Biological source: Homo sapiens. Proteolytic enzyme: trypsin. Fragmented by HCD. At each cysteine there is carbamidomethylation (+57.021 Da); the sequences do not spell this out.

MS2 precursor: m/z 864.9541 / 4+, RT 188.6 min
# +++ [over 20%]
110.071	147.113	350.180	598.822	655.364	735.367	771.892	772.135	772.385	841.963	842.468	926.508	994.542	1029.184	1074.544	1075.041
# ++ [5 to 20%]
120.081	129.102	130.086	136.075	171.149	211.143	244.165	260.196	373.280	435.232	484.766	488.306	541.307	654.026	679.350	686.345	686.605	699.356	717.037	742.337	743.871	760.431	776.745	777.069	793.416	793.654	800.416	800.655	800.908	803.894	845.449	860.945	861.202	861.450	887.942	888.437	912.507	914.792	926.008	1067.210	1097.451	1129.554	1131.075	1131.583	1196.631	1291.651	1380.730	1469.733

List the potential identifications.
ARRAEDGIVLDLPLYPAHPQDFHEVEDLIK (prob. 99%)

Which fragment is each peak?
imm(H): 110.071
imm(F): 120.081
y1-H2O: 129.102
y1-NH3: 130.086
imm(Y): 136.075
y1: 147.113
internal-LP: 211.143
y2: 260.196
b6^2: 350.180
y3: 373.280
b8^2: 435.232
b9^2: 484.766
y4: 488.306
b10^2: 541.307
b11^2: 598.822
b12^2: 655.364
internal-PLYPAH: 679.350
b6: 699.356
y12^2: 735.367
b14^2: 760.431
b21^3: 776.745
y13^2: 803.894
b15^2: 841.963
b15^2+i: 842.468
y15^2: 887.942
y15^2+i: 888.437
b17^2: 926.008
b17^2+i: 926.508
b18^2: 994.542
y18^2: 1074.544
y18^2+i: 1075.041
y19^2: 1131.075
y19^2+i: 1131.583
b11: 1196.631
y12: 1469.733

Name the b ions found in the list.
b6, b8, b9, b10, b11, b12, b14, b15, b17, b18 and b21.

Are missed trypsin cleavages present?
Yes: after R2 and R3 (2 in all).